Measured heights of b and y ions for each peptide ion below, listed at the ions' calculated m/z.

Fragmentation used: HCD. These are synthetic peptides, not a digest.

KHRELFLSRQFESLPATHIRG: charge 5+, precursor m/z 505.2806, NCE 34
376.214 [100%] "y7++", 482.283 [80%] "y4", 345.224 [63%] "y3", 583.331 [62%] "y5", 241.645 [60%] "y4++",
751.421 [56%] "y7", 654.368 [37%] "y6", 553.630 [31%] "b13+++", 292.169 [30%] "y5++", 584.341 [21%] "b9++",
829.942 [20%] "b13++", 524.620 [14%] "b12+++", 886.484 [13%] "b14++", 232.140 [11%] "y2", 786.426 [10%] "b12++",
476.272 [9%] "y9++", 406.232 [7%] "b6++", 327.688 [6%] "y6++", 332.698 [6%] "b5++", 462.774 [5%] "b7++",
591.325 [5%] "b14+++", 816.452 [5%] "b20+++", 481.605 [4%] "b11+++", 571.313 [4%] "y15+++", 276.156 [3%] "b4++",
432.756 [3%] "y8++", 533.618 [3%] "y14+++", 551.305 [3%] "b4", 620.336 [3%] "y16+++", 647.355 [3%] "b16+++",
664.389 [3%] "b5", 799.924 [3%] "y14++", 970.529 [3%] "b16++", 389.896 [2%] "b9+++", 432.583 [2%] "b10+++",
540.793 [2%] "y10++", 614.328 [2%] "y11++", 721.904 [2%] "b11++", 211.635 [1%] "b3++"

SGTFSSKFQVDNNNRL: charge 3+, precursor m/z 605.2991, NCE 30
711.360 [100%] "y12++", 745.359 [74%] "y6", 784.894 [65%] "y13++", 630.332 [44%] "y5", 844.427 [38%] "y7",
246.108 [35%] "b3", 667.844 [26%] "y11++", 624.328 [21%] "y10++", 516.289 [18%] "y4", 972.486 [18%] "y8",
1119.554 [18%] "y9", 145.061 [15%] "b2", 402.246 [9%] "y3", 835.418 [9%] "y14++", 132.102 [6%] "y1",
863.929 [6%] "y15++", 288.203 [3%] "y2", 560.281 [3%] "y9++", 695.336 [3%] "b7", 842.404 [3%] "b8",
970.463 [3%] "b9"

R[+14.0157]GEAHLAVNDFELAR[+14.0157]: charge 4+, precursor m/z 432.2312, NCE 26
539.275 [100%] "b10++", 502.298 [46%] "y4", 375.206 [44%] "b7++", 373.256 [43%] "y3", 424.741 [21%] "b8++",
481.762 [20%] "b9++", 260.172 [17%] "y2", 339.688 [17%] "b6++", 283.146 [10%] "b5++", 189.135 [9%] "y1",
565.284 [9%] "b5", 612.810 [6%] "b11++", 678.368 [6%] "b6", 677.331 [4%] "b12++", 649.367 [3%] "y5",
749.405 [3%] "b7", 187.132 [2%] "y3++", 325.187 [2%] "y5++", 357.188 [1%] "b3", 428.225 [1%] "b4",
513.263 [1%] "b14+++"

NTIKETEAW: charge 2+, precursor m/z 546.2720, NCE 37
205.097 [100%] "y1", 216.098 [32%] "b2", 276.134 [31%] "y2", 329.182 [18%] "b3", 586.320 [10%] "b5",
763.362 [10%] "y6", 816.410 [8%] "b7", 687.367 [6%] "b6", 876.446 [5%] "y7", 887.447 [2%] "b8",
506.225 [1%] "y4"

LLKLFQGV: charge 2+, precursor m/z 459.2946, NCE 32
691.414 [100%] "y6", 118.086 [46%] "y1", 175.108 [45%] "y2", 804.498 [40%] "y7", 468.354 [29%] "b4",
227.175 [22%] "b2", 615.423 [15%] "b5", 355.270 [14%] "b3", 303.166 [12%] "y3", 450.235 [12%] "y4",
800.503 [9%] "b7", 743.481 [7%] "b6", 372.244 [5%] "b6++"

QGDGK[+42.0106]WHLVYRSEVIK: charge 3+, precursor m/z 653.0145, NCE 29
147.113 [100%] "y1", 715.401 [96%] "y11++", 622.362 [72%] "y10++", 914.989 [48%] "y15++", 828.965 [42%] "y13++",
886.478 [42%] "y14++", 553.832 [33%] "y9++", 260.197 [27%] "y2", 358.136 [26%] "b4", 497.290 [23%] "y8++",
993.573 [22%] "y8", 1106.657 [21%] "y9", 849.423 [18%] "b14++", 905.965 [18%] "b15++", 894.504 [16%] "y7",
447.756 [11%] "y7++", 186.087 [7%] "b2", 1063.532 [7%] "b9", 359.265 [6%] "y3", 799.889 [5%] "b13++",
800.454 [5%] "y12++", 301.114 [4%] "b3"